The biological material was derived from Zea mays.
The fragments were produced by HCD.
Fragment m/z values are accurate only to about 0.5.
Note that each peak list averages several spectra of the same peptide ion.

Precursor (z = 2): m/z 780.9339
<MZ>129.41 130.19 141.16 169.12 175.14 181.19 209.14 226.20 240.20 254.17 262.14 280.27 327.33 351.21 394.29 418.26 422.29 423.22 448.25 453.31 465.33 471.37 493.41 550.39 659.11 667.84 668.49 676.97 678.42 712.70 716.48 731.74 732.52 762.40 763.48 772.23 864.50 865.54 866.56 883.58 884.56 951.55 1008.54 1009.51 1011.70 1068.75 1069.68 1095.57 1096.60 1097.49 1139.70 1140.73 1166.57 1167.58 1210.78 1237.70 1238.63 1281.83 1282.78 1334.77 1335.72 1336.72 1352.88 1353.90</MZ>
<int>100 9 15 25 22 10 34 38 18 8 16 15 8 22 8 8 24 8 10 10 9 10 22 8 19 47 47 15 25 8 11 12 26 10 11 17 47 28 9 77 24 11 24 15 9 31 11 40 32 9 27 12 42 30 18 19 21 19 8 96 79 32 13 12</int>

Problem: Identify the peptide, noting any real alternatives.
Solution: HAAAAAGKPSSPINLR (confidence 99%)

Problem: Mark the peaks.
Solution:
175.14 y1
181.19 a2
209.14 b2
262.14 b3-H2O
280.27 b3
351.21 b4
394.29 a5
422.29 b5
423.22 b5 isotope
465.33 a6
493.41 b6
550.39 b7
676.97 y14++
678.42 b8
712.70 y15++
772.23 precursor-H2O++
883.58 y8
884.56 y8 isotope
1011.70 y9
1068.75 y10
1069.68 y10 isotope
1139.70 y11
1140.73 y11 isotope
1210.78 y12
1281.83 y13
1282.78 y13 isotope
1352.88 y14
1353.90 y14 isotope

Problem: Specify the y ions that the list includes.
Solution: y1, y8, y9, y10, y11, y12, y13, y14 and y15.